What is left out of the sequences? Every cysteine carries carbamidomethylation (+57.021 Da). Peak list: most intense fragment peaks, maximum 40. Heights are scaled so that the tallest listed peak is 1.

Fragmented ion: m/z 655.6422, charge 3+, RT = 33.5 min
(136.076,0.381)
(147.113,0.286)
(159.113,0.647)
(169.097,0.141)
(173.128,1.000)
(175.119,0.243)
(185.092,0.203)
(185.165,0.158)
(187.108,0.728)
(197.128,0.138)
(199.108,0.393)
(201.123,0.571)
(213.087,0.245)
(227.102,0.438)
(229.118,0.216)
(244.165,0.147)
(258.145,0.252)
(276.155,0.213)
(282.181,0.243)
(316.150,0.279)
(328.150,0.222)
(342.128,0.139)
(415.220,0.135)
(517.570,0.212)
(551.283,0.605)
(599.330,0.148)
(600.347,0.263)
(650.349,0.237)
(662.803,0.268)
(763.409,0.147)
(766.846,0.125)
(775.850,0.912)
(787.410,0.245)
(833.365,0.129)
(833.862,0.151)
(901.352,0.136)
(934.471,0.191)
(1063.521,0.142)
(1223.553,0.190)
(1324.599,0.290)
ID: VSIDPETCEFHVFQEK (confident, 99%)
Molecular formula: C87H129N21O29S; Theoretical neutral mass: 1963.8986 Da; Cleavages seen: 12 of 15; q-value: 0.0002; Protein: Transcription termination/antitermination protein NusA (nusA, C7GDL0); Position in protein: 66-81; Species: Roseburia intestinalis; Observed mass: 1963.905 Da; Stretches of unproven order: V1-S2, P5-E6, F13-Q14
Fragment annotation:
(136.076,0.381) n/a
(147.113,0.286) y1
(159.113,0.647) a2
(169.097,0.141) b2-H2O
(173.128,1.000) int SI-CO
(175.119,0.243) n/a
(185.092,0.203) int DP-CO
(185.165,0.158) n/a
(187.108,0.728) b2
(197.128,0.138) n/a
(199.108,0.393) int PE-CO
(201.123,0.571) int SI
(213.087,0.245) int DP
(227.102,0.438) int PE
(229.118,0.216) int ID
(244.165,0.147) n/a
(258.145,0.252) y2-H2O
(276.155,0.213) y2
(282.181,0.243) b3-H2O
(316.150,0.279) int SID
(328.150,0.222) int PET
(342.128,0.139) int DPE
(415.220,0.135) b4
(517.570,0.212) n/a
(551.283,0.605) y4
(599.330,0.148) n/a
(600.347,0.263) n/a
(650.349,0.237) y5
(662.803,0.268) y10 2+
(763.409,0.147) n/a
(766.846,0.125) y12-H2O 2+
(775.850,0.912) y12 2+
(787.410,0.245) y6
(833.365,0.129) y13 2+
(833.862,0.151) y13 2+ 13C
(901.352,0.136) n/a
(934.471,0.191) y7
(1063.521,0.142) y8
(1223.553,0.190) y9
(1324.599,0.290) y10

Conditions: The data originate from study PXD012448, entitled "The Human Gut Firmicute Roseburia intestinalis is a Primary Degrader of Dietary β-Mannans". Sample source (organism): Roseburia intestinalis L1-82. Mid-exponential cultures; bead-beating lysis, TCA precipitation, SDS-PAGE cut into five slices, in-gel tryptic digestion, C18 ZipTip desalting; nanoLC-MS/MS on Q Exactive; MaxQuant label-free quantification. Sample conditions: strain: L1-82; genome: PRJNA30005; medium: YCFA with 0.5% acetylated galactoglucomannan; time: mid-exponential phase. Digestion protease: trypsin. Setup: Q Exactive, HCD.